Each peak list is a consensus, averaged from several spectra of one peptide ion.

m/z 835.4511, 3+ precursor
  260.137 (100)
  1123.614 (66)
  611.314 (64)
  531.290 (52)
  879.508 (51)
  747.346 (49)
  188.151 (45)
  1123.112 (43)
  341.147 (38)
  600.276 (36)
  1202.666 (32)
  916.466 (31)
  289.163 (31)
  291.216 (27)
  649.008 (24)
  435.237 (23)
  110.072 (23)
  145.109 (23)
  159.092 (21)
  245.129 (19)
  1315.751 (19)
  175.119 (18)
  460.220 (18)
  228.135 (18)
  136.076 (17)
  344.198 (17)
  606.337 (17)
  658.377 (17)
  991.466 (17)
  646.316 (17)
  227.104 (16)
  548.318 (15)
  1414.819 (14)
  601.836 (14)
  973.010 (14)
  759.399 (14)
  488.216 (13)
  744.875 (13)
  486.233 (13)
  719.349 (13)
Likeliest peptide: [+144.1021]-DPENFPFVVLGNK[+144.1021]IDLENR
Confidence in the match: confident
PTMs: an iTRAQ 4-plex tag on the N-terminus and an iTRAQ 4-plex tag on K13 | Explained intensity: 67% | Bond coverage: 13 of 18 | Order taken from the database: P2-E3, P6-F7, G11-K13, L16-E17
Explained peaks: 145.11 cleaved tag, 175.12 y1, 227.10 PE internal, 245.13 FP internal, 260.14 b1, 289.16 y2, 341.15 PEN internal, 344.20 PFV internal, 486.23 b3, 488.22 PENF internal, 531.29 y4, 600.28 b4, 601.84 y9^2+, 646.32 y5, 658.38 y10^2+, 719.35 a5, 747.35 b5, 759.40 y6, 879.51 y14^2+, 991.47 b7, 1123.11 y18^2+, 1123.61 y18^2+ iso1, 1202.67 y9, 1315.75 y10, 1414.82 y11

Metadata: The biological source of the sample is Plasmodium falciparum. How were the ions fragmented? By HCD.